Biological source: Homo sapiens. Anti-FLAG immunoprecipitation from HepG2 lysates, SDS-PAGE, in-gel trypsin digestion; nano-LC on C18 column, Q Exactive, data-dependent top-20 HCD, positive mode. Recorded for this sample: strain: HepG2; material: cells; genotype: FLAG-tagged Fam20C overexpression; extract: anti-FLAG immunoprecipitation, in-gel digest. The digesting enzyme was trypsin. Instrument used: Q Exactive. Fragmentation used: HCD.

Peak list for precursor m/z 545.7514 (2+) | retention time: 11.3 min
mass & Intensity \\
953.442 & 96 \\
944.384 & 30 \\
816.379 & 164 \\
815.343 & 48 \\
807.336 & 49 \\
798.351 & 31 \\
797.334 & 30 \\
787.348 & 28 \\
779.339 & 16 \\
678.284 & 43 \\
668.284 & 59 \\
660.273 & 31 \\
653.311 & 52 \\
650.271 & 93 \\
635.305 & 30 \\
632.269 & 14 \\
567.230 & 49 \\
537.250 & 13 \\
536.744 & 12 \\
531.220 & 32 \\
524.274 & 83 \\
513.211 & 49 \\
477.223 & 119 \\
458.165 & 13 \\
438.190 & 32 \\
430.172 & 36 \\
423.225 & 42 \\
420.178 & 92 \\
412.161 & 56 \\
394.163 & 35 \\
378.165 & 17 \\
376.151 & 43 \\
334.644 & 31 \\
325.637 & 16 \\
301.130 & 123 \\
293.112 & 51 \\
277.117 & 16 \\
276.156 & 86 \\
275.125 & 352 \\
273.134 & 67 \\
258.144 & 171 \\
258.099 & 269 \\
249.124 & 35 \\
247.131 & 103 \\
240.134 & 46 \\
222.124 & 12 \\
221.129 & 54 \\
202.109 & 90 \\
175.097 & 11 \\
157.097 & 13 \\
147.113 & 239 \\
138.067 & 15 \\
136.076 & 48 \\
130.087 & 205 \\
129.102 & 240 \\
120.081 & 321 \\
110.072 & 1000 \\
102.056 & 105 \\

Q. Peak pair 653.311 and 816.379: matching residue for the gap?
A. Gap 163.068: tyrosine (Y), residue mass 163.063.

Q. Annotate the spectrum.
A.
| m/z | ion |
|---|---|
| 147.113 | y1 +K |
| 276.156 | y2 +E |
| 423.225 | y3 +F |
| 524.274 | y4 +T |
| 653.311 | y5 +E |
| 816.379 | y6 +Y |
| 953.442 | y7 +H |
| 477.223 | y7^2 |
| 275.125 | b2 +HH |
| 438.190 | b3 +Y |
| 567.230 | b4 +E |
| 668.284 | b5 +T |
| 334.644 | b5^2 |
| 815.343 | b6 +F |
| 944.384 | b7 +E |
| 129.102 | y1-H2O |
| 130.087 | y1-NH3 |
| 258.144 | y2-H2O |
| 635.305 | y5-H2O |
| 420.178 | b3-H2O |
| 650.271 | b5-H2O |
| 325.637 | b5-H2O^2 |
| 797.334 | b6-H2O |
| 247.131 | a2 |
| 787.348 | a6 |
| 536.744 | p-H2O^2 |
| 221.129 | int(TF-CO) |
| 249.124 | int(TF) |
| 273.134 | int(HY-CO) |
| 277.117 | int(FE) |
| 293.112 | int(YE) |
| 301.130 | int(HY) |
| 376.151 | int(YET-H2O) |
| 378.165 | int(ETF) |
| 394.163 | int(YET) |
| 412.161 | int(HYE-H2O) |
| 430.172 | int(HYE) |
| 531.220 | int(HYET) |
| 102.056 | immonium E |
| 110.072 | immonium H |
| 120.081 | immonium F |
| 136.076 | immonium Y |
| 537.250 | p-H2O^2 M+1 |

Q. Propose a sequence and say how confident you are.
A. HHYETFEK (confident)

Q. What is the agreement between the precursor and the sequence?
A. Against the calculated m/z of 545.7513, the error is +0.3 ppm.

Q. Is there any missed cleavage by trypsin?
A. No.

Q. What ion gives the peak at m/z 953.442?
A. The peak at m/z 953.442 comes from y7, that is, the last 7 residues (HYETFEK), charge 1+.

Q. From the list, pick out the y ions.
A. y1, y2, y3, y4, y5, y6 and y7.